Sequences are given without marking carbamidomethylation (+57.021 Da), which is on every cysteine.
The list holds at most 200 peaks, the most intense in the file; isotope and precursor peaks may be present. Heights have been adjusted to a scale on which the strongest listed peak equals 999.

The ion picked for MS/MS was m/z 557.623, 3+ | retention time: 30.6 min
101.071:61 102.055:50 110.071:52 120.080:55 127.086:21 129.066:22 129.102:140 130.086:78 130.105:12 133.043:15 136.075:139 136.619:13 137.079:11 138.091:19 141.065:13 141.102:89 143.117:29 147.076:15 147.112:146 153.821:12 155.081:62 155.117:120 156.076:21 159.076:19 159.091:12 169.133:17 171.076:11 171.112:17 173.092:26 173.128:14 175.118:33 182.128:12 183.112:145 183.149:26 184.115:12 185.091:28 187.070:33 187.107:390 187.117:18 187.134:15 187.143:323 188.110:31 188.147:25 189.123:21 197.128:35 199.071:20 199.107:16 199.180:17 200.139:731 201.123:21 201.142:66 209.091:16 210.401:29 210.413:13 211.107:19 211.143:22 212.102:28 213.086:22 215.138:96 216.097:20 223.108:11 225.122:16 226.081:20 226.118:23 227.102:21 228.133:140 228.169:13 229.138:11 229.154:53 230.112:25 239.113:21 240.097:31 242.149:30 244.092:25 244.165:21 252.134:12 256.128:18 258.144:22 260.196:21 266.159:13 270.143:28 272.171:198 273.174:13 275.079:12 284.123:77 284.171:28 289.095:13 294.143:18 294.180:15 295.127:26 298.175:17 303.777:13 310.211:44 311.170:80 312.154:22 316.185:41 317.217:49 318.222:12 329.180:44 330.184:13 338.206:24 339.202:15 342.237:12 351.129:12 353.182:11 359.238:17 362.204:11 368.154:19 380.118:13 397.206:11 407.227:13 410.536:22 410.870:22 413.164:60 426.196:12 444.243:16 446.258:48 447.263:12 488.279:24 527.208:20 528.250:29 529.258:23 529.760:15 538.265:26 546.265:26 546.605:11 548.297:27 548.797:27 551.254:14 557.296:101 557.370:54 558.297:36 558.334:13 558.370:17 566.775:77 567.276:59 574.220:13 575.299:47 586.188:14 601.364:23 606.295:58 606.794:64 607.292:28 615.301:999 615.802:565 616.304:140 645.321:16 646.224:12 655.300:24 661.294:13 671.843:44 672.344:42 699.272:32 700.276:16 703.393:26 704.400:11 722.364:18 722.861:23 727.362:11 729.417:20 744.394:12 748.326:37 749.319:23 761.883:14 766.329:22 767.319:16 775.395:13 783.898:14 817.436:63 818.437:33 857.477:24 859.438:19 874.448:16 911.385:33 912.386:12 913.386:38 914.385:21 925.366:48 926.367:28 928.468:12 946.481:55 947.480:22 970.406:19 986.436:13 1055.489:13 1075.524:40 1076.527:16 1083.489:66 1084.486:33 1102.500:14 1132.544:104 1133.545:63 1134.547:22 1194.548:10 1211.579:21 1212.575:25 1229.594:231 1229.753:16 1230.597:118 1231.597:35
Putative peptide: NITLPGEENKEEGLK
Assignment confidence: 0.99
Molecular formula: C71H119N19O27
Calculated monoisotopic mass: 1669.8523 Da
Bonds covered: 13 of 14
Source protein: Lethal(2) giant larvae protein homolog 1-like isoform X1 (LOC116296285, A0A6P8I5D4)
Position in protein: 734-748
Measured neutral mass: 1669.847 Da
Peptide ends: one end was not made by the enzyme
Residues the ladder does not order: N1-I2
Ion assignments: y1 147.112; y2 260.196; y3 317.217; y4 446.258; y5 575.299; y6 703.393; y7 817.436; y8 946.481; y9 1075.524; y9^2+ 538.265; y10 1132.544; y10^2+ 566.775; y11 1229.594; y11^2+ 615.301; y12^2+ 671.843; y13^2+ 722.364; b2 228.133; b3 329.180; y1-H2O 129.102; y1-NH3 130.086; y8-H2O 928.468; y11-H2O 1211.579; y11-NH3 1212.575; y11-H2O^2+ 606.295; b2-NH3 211.107; b3-H2O 311.170; b3-NH3 312.154; a2 200.139; internal PG-CO 127.086; internal GL-CO 143.117; internal PG 155.081; internal GE-CO 159.076; internal GL 171.112; internal LP-CO 183.149; internal GE 187.070; internal IT-CO 187.143; internal IT-H2O 197.128; internal LP 211.143; internal IT 215.138; internal EN-CO 216.097; internal EN-H2O 226.081; internal EN 244.092; internal KE 258.144; internal PGE 284.123; internal LPGE 397.206; internal PGEE 413.164; internal PGEEN 527.208; internal PGEENK 655.300; imm(E) 102.055; y1-H2O 13C 130.105; internal IT-CO 13C 188.147; a2 13C 201.142; b2 13C 229.138; y3 13C 318.222; b3 13C 330.184; y4 13C 447.263; y10^2+ 13C 567.276; y11-H2O^2+ 13C 606.794; y11-H2O^2+ 13C2 607.292; y11^2+ 13C 615.802; y11^2+ 13C2 616.304; y12^2+ 13C 672.344; y6 13C 704.400; y13^2+ 13C 722.861; y7 13C 818.437; y8 13C 947.480; y9 13C 1076.527; y10 13C 1133.545; y10 13C2 1134.547; y11 13C 1230.597; y11 13C2 1231.597

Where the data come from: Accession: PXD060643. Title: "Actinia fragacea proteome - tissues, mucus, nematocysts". Source species: Actinia fragacea. Recorded for this sample: extract: SDT buffer protein extract, trypsin digest. Protein cleavage by trypsin. Instrument = Q Exactive HF; fragmentation = HCD.